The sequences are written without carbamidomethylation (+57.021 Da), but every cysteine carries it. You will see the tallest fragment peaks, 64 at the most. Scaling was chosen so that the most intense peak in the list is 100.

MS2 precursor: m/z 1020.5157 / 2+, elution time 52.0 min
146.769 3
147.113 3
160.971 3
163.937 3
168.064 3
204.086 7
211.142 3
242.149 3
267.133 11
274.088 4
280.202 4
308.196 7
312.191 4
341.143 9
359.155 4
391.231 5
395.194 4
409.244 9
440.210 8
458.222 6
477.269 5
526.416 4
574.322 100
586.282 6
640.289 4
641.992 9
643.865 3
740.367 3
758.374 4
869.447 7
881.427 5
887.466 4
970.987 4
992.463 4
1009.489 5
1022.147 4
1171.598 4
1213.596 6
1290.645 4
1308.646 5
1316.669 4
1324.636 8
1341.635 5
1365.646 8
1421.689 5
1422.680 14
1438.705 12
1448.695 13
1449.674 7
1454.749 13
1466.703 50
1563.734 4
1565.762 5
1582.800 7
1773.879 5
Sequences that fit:
1. AGETVQLQCLAHGTPPLTF - firm
Molecular formula: C90H142N24O28S
Calculated monoisotopic mass: 2039.0146 Da
Explained intensity: 72%
Backbone bonds with an ion: 10 of 18
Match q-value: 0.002
Observed mass: 2039.017 Da
Cleavage: one end was not made by the enzyme
Peak annotations:
146.769 3 ?
147.113 3 ?
160.971 3 ?
163.937 3 ?
168.064 3 ?
204.086 7 ?
211.142 3 internal PL
242.149 3 internal QL
267.133 11 y2
274.088 4 ?
280.202 4 ?
308.196 7 internal PPL
312.191 4 internal PLT
341.143 9 b4-H2O
359.155 4 b4
391.231 5 ?
395.194 4 ?
409.244 9 internal TPPL
440.210 8 b5-H2O
458.222 6 b5
477.269 5 y4
526.416 4 ?
574.322 100 y5
586.282 6 b6
640.289 4 ?
641.992 9 ?
643.865 3 ?
740.367 3 ?
758.374 4 ?
869.447 7 y8
881.427 5 ?
887.466 4 ?
970.987 4 ?
992.463 4 ?
1009.489 5 ?
1022.147 4 ?
1171.598 4 ?
1213.596 6 y11
1290.645 4 ?
1308.646 5 b12
1316.669 4 ?
1324.636 8 y12-NH3
1341.635 5 ?
1365.646 8 b13
1421.689 5 ?
1422.680 14 ?
1438.705 12 a14
1448.695 13 b14-H2O
1449.674 7 b14-NH3
1454.749 13 y13
1466.703 50 b14
1563.734 4 b15
1565.762 5 y14-NH3
1582.800 7 y14
1773.879 5 b17

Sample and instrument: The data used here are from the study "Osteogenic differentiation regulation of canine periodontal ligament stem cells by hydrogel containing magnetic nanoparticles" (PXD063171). Sample from Canis lupus lupus. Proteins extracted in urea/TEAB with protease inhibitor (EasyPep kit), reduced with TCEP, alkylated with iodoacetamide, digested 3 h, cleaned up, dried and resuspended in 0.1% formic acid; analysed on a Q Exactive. Protein digestion was performed with trypsin. The experiment used Q Exactive as its mass spectrometer.